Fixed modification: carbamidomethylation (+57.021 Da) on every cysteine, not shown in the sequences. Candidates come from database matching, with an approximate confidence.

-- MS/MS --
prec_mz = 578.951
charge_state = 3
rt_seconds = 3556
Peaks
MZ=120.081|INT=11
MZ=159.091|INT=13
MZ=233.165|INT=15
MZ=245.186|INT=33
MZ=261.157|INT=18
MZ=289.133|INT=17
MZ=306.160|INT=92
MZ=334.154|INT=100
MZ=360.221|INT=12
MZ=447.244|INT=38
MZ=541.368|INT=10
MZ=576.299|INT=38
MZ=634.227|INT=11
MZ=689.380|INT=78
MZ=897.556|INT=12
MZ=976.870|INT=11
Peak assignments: 261.16 (y(3) +GGK), 360.22 (y(4) +V), 576.30 (y(6) +ES), 689.38 (y(7) +L), 634.23 (b(5)), 159.09 (W immonium)
Matches:
* WDTCAVEAILESVGGK, probability 90%
Modifications: only the fixed ones; Chemical formula: C75H119N19O26S; Intensity explained: 33%; Bond coverage: 5 of 15; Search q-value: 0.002; Observed mass: 1733.831 Da; Order not fixed by the main ion series: W1-A5, V6-I9, E11-S12, G14-K16

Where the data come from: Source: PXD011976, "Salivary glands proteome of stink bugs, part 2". Sample from Nezara viridula. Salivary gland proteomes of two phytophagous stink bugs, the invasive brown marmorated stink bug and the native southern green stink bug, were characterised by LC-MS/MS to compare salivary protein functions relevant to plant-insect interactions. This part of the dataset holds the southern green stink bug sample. Experimental condition: material: salivary glands; sex and stage: mature female; extract: soluble protein extract, trypsin digest. The protease used was trypsin. Spectra were acquired on Q Exactive Plus.